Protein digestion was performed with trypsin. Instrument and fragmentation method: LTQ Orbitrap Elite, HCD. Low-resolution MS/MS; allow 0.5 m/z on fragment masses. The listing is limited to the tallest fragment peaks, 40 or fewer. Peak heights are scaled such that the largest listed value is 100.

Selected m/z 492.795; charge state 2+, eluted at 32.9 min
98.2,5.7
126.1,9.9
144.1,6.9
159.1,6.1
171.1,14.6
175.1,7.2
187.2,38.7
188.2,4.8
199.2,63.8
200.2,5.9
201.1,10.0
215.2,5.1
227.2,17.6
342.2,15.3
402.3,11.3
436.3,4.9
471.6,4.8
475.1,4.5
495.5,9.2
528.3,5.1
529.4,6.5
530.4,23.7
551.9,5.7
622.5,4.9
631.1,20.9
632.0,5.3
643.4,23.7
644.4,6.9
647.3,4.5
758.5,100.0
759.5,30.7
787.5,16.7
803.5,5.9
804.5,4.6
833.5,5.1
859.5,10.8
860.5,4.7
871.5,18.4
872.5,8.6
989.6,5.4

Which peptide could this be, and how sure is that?
LLDIQNIR
Certainty: strong, 90%
Close rivals: LIDIQNIR - very weak, 5%
These differ only by I and L, which have the same mass.

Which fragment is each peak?
175.1 is y(1) | 402.3 is y(3) | 530.4 is y(4) | 643.4 is y(5) | 758.5 is y(6) | 871.5 is y(7) | 436.3 is y(7)++ | 227.2 is b(2) | 342.2 is b(3) | 199.2 is a(2) | 644.4 is y(5) isotope | 759.5 is y(6) isotope | 872.5 is y(7) isotope